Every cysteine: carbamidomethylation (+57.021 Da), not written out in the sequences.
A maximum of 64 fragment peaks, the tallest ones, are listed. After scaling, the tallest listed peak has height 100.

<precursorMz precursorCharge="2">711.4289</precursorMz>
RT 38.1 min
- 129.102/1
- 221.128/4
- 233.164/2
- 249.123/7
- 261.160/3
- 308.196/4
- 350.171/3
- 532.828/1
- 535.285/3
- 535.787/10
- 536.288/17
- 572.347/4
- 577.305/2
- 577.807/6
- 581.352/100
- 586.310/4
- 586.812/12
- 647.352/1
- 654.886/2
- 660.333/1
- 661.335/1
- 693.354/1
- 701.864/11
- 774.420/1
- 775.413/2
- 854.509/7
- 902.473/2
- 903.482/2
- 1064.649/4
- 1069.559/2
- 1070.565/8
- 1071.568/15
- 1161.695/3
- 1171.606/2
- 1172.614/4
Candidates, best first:
1) LFPPIPAPKSNIK 0.90
Modifications: none; Elemental formula: C69H112N16O16; Monoisotopic mass: 1420.8442 Da; Share of listed intensity explained: 52%; Bonds covered: 4 of 12; Observed mass: 1420.843 Da; Residues whose order the peaks leave open: P4-I5, P6-K13
Annotated peaks:
y1-H2O	129.102
a2	233.164
b2	261.160
internal PPI	308.196
y10++	532.828
y5-NH3	572.347
y11++	581.352
y12++	654.886
y8	854.509
y10	1064.649
y11	1161.695

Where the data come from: Sample conditions: run type: standard. Method used for fragmentation: HCD. Source: synthetic peptides.